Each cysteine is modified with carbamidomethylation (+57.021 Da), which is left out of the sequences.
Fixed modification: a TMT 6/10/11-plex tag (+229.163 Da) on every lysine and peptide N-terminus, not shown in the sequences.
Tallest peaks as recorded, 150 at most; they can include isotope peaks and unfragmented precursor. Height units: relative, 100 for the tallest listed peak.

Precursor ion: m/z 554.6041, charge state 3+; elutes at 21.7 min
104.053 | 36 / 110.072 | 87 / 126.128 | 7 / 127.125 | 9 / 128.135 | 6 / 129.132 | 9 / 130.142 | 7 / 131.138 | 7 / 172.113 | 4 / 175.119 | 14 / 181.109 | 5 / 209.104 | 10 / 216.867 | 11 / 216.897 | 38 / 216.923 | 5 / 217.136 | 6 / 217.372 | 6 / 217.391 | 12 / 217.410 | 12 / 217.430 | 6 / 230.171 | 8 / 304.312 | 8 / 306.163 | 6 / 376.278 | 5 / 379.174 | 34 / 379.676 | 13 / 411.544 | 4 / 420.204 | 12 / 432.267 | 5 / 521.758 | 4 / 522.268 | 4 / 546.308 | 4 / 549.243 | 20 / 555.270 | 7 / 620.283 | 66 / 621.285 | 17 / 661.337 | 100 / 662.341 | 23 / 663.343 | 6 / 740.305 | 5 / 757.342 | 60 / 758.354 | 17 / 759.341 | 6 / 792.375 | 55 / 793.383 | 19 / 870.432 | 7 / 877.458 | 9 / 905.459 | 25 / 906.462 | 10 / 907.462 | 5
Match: TTNDMIHAENMR
Assignment confidence: confident
Elemental formula: C64[13C]4H113N20[15N]O23S2
Theoretical neutral mass: 1660.7864 Da
Mass error: +2.4 ppm
Explained intensity: 81%
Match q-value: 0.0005
Protein match: Moesin (Msn, O35763)
Location: 539-550
Species: Rattus norvegicus
Neutral mass: 1660.790 Da
Matched peaks:
| m/z | ion |
|---|---|
| 104.05 | imm. M |
| 110.07 | imm. H |
| 126.13 | reporter ion |
| 127.13 | reporter ion |
| 128.14 | reporter ion |
| 129.13 | reporter ion |
| 130.14 | reporter ion |
| 131.14 | reporter ion |
| 175.12 | y1 |
| 181.11 | int HA-CO |
| 209.10 | int HA |
| 230.17 | tag ion |
| 306.16 | y2 |
| 379.17 | y6(2+) |
| 379.68 | y6(2+)+i |
| 420.20 | y3 |
| 432.27 | b2 |
| 521.76 | b7(2+) |
| 546.31 | b3 |
| 549.24 | y4 |
| 620.28 | y5 |
| 621.29 | y5+i |
| 661.34 | b4 |
| 662.34 | b4+i |
| 663.34 | b4+2i |
| 757.34 | y6 |
| 792.38 | b5 |
| 793.38 | b5+i |
| 870.43 | y7 |
| 905.46 | b6 |
| 906.46 | b6+i |
| 907.46 | b6+2i |

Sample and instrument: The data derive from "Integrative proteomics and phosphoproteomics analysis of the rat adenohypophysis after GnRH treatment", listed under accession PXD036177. The sample was prepared from Rattus norvegicus. The proteins had been digested by trypsin. Fragmentation: HCD; instrument: Q Exactive HF.